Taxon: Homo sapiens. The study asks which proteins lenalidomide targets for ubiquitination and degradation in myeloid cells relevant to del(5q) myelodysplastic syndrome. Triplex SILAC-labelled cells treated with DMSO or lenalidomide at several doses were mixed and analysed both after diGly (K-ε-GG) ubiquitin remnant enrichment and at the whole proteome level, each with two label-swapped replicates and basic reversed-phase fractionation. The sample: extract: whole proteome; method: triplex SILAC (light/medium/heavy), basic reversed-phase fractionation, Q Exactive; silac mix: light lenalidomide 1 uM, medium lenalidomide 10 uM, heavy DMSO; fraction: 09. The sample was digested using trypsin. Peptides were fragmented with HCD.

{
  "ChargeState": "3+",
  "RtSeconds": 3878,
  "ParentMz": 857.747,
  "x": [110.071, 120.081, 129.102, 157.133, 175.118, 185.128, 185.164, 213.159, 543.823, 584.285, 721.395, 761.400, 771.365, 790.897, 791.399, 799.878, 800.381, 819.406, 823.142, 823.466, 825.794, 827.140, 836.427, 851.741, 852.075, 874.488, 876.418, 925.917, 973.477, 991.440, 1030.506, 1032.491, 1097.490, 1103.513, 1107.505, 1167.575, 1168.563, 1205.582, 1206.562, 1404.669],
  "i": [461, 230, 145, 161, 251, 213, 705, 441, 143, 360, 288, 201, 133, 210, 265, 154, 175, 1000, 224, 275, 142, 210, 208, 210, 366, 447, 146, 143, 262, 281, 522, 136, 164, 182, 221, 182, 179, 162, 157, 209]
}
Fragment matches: 819.406 [y7-NH3]; 1030.506 [y9]; 110.071 [Imm-H]; 852.075 [p-NH3+++]; 584.285 [y10++]; 721.395 [y6]; 991.440 [b8]; 791.399 [y14++ isotope]; 973.477 [y8]; 175.118 [y1]; 120.081 [Imm-F]; 851.741 [p-H2O+++]; 790.897 [y14++]; 1404.669 [b12]; 836.427 [y7]; 1167.575 [y10]; 800.381 [b14++ isotope]; 1205.582 [b10]; 799.878 [b14++]; 876.418 [b7]; 925.917 [b16++]; 1032.491 [b18++]; 771.365 [b13++]
Match: DTRDQFLDTLQAHGHDVNSFVR
Confidence: 90%
Chemical formula: C110H167N35O37 | Calculated mass: 2570.2262 Da | Intensity explained: 60% | Bond coverage: 10 of 21 | Precursor neutral mass: 2570.219 Da | Order not shown by the fragments: D1-L7, T9-L10, Q11-A12, V17-N18, S19-V21